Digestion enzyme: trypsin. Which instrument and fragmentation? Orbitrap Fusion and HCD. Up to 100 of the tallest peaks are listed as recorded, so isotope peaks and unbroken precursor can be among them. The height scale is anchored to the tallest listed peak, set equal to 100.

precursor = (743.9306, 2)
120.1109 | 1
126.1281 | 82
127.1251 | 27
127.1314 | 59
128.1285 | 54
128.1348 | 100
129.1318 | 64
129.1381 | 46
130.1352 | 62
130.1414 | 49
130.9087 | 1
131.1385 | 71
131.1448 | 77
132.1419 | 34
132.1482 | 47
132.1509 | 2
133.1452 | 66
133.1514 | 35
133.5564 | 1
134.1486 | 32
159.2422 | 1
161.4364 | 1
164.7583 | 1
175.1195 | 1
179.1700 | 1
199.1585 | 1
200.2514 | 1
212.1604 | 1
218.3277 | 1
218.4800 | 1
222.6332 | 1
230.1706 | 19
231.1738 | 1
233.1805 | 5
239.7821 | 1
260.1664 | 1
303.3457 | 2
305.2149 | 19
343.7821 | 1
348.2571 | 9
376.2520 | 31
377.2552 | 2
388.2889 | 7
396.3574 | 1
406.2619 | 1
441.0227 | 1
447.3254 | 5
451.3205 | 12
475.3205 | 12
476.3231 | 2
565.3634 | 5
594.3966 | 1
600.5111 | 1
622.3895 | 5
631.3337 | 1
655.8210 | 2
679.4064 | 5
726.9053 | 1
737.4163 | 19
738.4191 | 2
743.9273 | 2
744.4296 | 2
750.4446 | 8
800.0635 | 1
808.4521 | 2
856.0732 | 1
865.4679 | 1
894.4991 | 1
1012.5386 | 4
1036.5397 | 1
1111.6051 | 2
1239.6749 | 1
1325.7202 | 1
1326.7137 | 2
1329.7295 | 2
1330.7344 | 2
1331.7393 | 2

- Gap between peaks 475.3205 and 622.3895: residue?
  It works out to 147.0690, which fits phenylalanine (F) (residue mass 147.0684).

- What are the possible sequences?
  (tmtpro)-AVFDANNK(tmtpro)
Confidence in the match: secure

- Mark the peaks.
  451.3205 y1
565.3634 y2
679.4064 y3
750.4446 y4
865.4679 y5
1012.5386 y6
1111.6051 y7
376.2520 b1
475.3205 b2
622.3895 b3
737.4163 b4
808.4521 b5
1036.5397 b7
348.2571 a1
447.3254 a2
594.3966 a3
743.9273 p(2+)
305.2149 cleaved tag
126.1281 tag reporter
127.1251 tag reporter
127.1314 tag reporter
128.1285 tag reporter
128.1348 tag reporter
129.1318 tag reporter
129.1381 tag reporter
130.1352 tag reporter
130.1414 tag reporter
131.1385 tag reporter
131.1448 tag reporter
132.1419 tag reporter
132.1482 tag reporter
132.1509 tag reporter
133.1452 tag reporter
133.1514 tag reporter
134.1486 tag reporter
377.2552 b1 isotope
476.3231 b2 isotope
738.4191 b4 isotope
744.4296 p(2+) isotope

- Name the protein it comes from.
  Active breakpoint cluster region-related protein (Abr, A0A0G2JTR4), residues 696 to 703.

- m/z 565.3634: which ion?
  The annotation at m/z 565.3634 is y2, which stands for the last 2 residues (NK), charge 1+.

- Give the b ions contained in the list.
  b1, b2, b3, b4, b5 and b7.

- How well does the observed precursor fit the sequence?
  A theoretical m/z of 743.9291 puts the error at +2.0 ppm.